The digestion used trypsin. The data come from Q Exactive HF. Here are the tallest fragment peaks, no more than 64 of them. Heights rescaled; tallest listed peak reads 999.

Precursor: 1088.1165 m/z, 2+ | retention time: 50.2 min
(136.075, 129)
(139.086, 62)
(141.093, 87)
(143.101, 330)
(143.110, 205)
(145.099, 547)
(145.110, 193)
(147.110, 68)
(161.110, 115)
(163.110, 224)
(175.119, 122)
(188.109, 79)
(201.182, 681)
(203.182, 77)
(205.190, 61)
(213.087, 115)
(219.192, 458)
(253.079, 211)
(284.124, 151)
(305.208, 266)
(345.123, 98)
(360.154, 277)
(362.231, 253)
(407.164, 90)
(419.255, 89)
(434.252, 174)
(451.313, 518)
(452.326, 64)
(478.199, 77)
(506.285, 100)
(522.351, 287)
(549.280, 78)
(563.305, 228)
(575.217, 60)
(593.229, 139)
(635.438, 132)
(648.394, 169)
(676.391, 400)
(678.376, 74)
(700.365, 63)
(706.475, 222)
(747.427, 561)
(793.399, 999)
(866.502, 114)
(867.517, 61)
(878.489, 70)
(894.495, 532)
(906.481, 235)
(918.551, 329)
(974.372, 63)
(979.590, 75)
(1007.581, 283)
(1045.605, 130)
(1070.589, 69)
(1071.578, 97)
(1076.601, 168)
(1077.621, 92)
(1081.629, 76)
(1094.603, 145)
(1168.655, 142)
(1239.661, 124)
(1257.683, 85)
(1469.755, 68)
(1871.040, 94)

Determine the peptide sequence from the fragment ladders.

Converting the precursor at m/z 1088.1165 (2+) to neutral mass gives 2174.218 Da.

Starting from water plus a proton (19.018), the y series reads from the C-terminus:
y1 451.313: +432.295 = K(+304.21)
y2 522.351: +71.038 = A
y3 635.438: +113.087 = L/I
y4 706.475: +71.037 = A
y6 918.551: +212.076 = a gap, perhaps D + P
y7 1081.629: +163.078 = Y
y8 1168.655: +87.026 = S
MH+ exceeds the last y ion by 1006.57, corresponding to a gap, not read here

b series, N-terminal end first, starting from the mass of a proton (1.007):
b1 362.231: +361.224 = G with the terminal +304.21
b2 419.255: +57.024 = G
b3 506.285: +87.030 = S
b4 563.305: +57.020 = G
b5 676.391: +113.086 = L/I
b6 747.427: +71.036 = A
b7 894.495: +147.068 = F
b8 1007.581: +113.086 = L/I
b9 1094.603: +87.022 = S
b10 1257.683: +163.080 = Y
b12 1469.755: +212.072 = a gap, perhaps D + P

That gives [iTRAQ8plex]-GGSGLAFLSY<gap 212.072>ALAK[iTRAQ8plex]; these steps do not settle the rest. Leu and Ile weigh the same, so both are written L.

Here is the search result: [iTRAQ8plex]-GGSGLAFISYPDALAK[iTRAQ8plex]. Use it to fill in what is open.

212.072: PD, 212.080 by calculation
The peptide's calculated mass is 2174.220 Da.

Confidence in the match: 99%
Ion assignments: 747.427 -> b6+ | 894.495 -> b7+ | 451.313 -> y1+ | 676.391 -> b5+ | 918.551 -> y6+ | 522.351 -> y2+ | 1007.581 -> b8+ | 362.231 -> b1+ | 563.305 -> b4+ | 706.475 -> y4+ | 648.394 -> a5+ | 1076.601 -> b9-H2O+ | 284.124 -> int. PDA | 1094.603 -> b9+ | 1168.655 -> y8+ | 635.438 -> y3+ | 136.075 -> Y immonium | 1239.661 -> b10-H2O+ | 866.502 -> a7+ | 506.285 -> b3+ | 419.255 -> b2+ | 1257.683 -> b10+ | 1081.629 -> y7+ | 979.590 -> a8+ | 1469.755 -> b12+